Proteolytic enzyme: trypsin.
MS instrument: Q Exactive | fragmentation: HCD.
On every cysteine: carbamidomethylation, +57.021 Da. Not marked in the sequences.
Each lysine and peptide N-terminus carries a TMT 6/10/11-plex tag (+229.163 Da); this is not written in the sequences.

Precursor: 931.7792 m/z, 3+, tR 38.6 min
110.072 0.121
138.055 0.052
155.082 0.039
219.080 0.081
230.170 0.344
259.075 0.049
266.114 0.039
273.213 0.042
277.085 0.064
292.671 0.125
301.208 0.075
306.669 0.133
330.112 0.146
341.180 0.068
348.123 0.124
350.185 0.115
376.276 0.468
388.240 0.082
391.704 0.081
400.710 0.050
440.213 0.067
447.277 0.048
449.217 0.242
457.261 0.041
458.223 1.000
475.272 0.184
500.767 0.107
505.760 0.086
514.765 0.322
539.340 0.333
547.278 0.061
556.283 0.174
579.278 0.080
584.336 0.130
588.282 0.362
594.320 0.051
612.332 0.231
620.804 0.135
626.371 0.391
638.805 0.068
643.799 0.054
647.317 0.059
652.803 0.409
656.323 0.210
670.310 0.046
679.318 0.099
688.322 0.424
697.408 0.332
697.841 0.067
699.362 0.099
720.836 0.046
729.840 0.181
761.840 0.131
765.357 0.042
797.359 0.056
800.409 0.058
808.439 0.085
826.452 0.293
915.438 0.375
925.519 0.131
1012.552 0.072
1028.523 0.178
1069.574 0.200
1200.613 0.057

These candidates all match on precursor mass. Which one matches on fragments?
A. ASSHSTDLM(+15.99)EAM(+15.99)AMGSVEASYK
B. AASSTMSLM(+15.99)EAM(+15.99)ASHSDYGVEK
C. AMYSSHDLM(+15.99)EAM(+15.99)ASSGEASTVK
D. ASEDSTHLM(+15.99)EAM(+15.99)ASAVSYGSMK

A; ASSHSTDLM(+15.99)EAM(+15.99)AMGSVEASYK.

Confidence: near certain
Assignments: {"110.072": "imm(H)", "219.080": "internal-AM(+15.99)", "230.170": "cleaved tag", "259.075": "internal-M(+15.99)E-H2O", "273.213": "a1", "277.085": "internal-M(+15.99)E", "301.208": "b1", "306.669": "b4(2+)", "330.112": "internal-M(+15.99)EA-H2O", "341.180": "b5-H2O(2+)", "348.123": "internal-M(+15.99)EA", "350.185": "b5(2+)", "376.276": "y1", "388.240": "b2", "391.704": "b6-H2O(2+)", "400.710": "b6(2+)", "447.277": "a3", "449.217": "b7-H2O(2+)", "457.261": "b3-H2O", "458.223": "b7(2+)", "475.272": "b3", "505.760": "b8-H2O(2+)", "514.765": "b8(2+)", "539.340": "y2", "579.278": "b9-H2O(2+)", "584.336": "a4", "588.282": "b9(2+)", "594.320": "b4-H2O", "612.332": "b4", "626.371": "y3", "643.799": "b10-H2O(2+)", "652.803": "b10(2+)", "679.318": "b11-H2O(2+)", "688.322": "b11(2+)", "697.408": "y4", "699.362": "b5", "761.840": "b12(2+)", "797.359": "b13(2+)", "800.409": "b6", "808.439": "y5-H2O", "826.452": "y5", "915.438": "b7", "925.519": "y6", "1012.552": "y7", "1028.523": "b8", "1069.574": "y8", "1200.613": "y9"}